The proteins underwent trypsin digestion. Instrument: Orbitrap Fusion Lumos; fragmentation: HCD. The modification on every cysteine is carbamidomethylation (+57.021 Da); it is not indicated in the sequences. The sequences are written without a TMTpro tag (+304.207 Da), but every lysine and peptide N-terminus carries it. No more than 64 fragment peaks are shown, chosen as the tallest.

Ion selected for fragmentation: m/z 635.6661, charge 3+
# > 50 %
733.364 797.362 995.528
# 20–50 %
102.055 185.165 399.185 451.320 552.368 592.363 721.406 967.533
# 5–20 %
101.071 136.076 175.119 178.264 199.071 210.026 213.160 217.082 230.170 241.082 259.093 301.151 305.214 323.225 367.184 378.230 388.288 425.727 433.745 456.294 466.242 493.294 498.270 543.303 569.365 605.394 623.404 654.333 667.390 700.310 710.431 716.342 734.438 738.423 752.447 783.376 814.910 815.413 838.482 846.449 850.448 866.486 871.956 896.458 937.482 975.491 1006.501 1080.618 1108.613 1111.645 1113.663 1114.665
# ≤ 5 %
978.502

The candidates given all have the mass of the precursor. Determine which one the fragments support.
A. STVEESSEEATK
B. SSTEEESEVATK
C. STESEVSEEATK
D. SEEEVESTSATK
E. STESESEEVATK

The answer is A. Matched b and y ions: 9 for A, 3 for B, 6 for C, 4 for D and 4 for E.

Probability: 90%
Interpreted peaks: y1+ at 451.32, y2+ at 552.37, y3+ at 623.40, y4+ at 752.45, b2+ at 493.29, b3+ at 592.36, b4+ at 721.41, b5+ at 850.45, b6+ at 937.48, y3-H2O+ at 605.39, y4-H2O+ at 734.44, b7-H2O+ at 1006.50, E immonium at 102.06, tag ion at 305.21